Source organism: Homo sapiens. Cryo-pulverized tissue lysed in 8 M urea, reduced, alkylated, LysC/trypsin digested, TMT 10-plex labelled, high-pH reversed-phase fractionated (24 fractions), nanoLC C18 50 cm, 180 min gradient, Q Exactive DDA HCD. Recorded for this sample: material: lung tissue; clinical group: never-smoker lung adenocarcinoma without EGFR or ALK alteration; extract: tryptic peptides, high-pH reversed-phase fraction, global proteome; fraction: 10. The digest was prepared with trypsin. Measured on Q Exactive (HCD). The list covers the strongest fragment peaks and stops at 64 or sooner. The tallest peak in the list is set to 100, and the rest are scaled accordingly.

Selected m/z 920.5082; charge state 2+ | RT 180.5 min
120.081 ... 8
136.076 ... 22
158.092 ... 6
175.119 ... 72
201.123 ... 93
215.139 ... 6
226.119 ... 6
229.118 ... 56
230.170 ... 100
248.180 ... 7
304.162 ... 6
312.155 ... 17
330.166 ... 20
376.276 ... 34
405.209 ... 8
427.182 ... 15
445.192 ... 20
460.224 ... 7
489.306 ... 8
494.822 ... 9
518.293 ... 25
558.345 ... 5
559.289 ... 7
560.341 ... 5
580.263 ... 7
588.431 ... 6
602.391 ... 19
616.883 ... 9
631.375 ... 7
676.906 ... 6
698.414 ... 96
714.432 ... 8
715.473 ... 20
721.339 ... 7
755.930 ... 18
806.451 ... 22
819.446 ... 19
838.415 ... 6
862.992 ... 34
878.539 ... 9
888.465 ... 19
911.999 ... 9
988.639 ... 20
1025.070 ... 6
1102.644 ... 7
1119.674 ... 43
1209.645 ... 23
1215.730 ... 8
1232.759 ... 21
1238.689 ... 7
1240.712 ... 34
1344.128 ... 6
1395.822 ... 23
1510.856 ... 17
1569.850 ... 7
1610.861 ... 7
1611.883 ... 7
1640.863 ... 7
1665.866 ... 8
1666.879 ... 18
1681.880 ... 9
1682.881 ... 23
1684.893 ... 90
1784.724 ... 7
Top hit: DLTDYLMK(tmt)ILTER (prob. 0.99)
Modified residues: a TMT 6/10/11-plex tag on K8
Formula: C79[13C]4H139N18[15N]O25S
Mass error: +0.2 ppm
Intensity explained: 70%
Bonds covered: 12 of 12
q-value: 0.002
Observed mass: 1839.002 Da
Residues the ladder does not order: none
Ions assigned: imm Y at 136.076; y1-NH3 at 158.092; y1 at 175.119; a2 at 201.123; internal LT at 215.139; b2 at 229.118; tag ion at 230.170; y2 at 304.162; b3-H2O at 312.155; b3 at 330.166; y3 at 405.209; b4-H2O at 427.182; b4 at 445.192; internal MK(tmt) at 489.306; y6^2 at 494.822; y4 at 518.293; y7^2 at 560.341; internal LMK(tmt) at 602.391; y8^2 at 616.883; y5 at 631.375; y9^2 at 698.414; internal LMK(tmt)I at 715.473; b6 at 721.339; y10^2 at 755.930; y11^2 at 806.451; y12^2 at 862.992; prec-NH3^2 at 911.999; y6 at 988.639; y7-NH3 at 1102.644; y7 at 1119.674; b8 at 1209.645; y8-NH3 at 1215.730; y8 at 1232.759; y9 at 1395.822; y10 at 1510.856; y11 at 1611.883